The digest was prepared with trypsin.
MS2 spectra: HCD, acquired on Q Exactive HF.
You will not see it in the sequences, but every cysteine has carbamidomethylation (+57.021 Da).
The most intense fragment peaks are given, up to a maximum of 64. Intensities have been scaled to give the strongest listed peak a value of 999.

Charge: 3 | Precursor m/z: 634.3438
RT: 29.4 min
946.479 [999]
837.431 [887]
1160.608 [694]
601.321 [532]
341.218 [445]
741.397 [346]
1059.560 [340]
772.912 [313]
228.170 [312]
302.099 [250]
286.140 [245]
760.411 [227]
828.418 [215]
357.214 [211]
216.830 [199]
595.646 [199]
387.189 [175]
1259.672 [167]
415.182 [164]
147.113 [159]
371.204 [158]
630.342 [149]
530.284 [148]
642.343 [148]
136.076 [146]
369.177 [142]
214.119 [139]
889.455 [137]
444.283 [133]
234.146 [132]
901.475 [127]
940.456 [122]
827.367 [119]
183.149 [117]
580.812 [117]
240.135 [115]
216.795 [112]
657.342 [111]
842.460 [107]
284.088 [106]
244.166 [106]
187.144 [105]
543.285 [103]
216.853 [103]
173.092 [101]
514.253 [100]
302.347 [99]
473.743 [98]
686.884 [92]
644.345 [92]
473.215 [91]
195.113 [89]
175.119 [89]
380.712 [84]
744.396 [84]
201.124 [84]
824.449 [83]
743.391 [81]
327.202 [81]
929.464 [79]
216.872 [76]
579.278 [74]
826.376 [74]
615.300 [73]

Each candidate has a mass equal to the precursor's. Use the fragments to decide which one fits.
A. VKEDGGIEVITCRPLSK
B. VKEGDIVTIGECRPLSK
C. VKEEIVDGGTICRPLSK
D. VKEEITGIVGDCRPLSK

Which one? B, VKEGDIVTIGECRPLSK.

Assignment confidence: firm
Ions assigned:
- 147.113: y1
- 201.124: int. VT
- 228.170: b2
- 234.146: y2
- 284.088: int. EGD-H2O
- 286.140: int. GDI
- 302.099: int. EGD
- 357.214: b3
- 371.204: b7++
- 380.712: y6++
- 415.182: int. EGDI
- 444.283: y4
- 473.743: y8++
- 530.284: y9++
- 580.812: y10++
- 601.321: y16+++
- 630.342: y11++
- 642.343: b6
- 686.884: y12++
- 743.391: y6-NH3
- 744.396: y13++
- 760.411: y6
- 772.912: y14++
- 824.449: b8-H2O
- 828.418: y15-H2O++
- 837.431: y15++
- 842.460: b8
- 889.455: y7
- 901.475: y16++
- 946.479: y8
- 1059.560: y9
- 1160.608: y10
- 1259.672: y11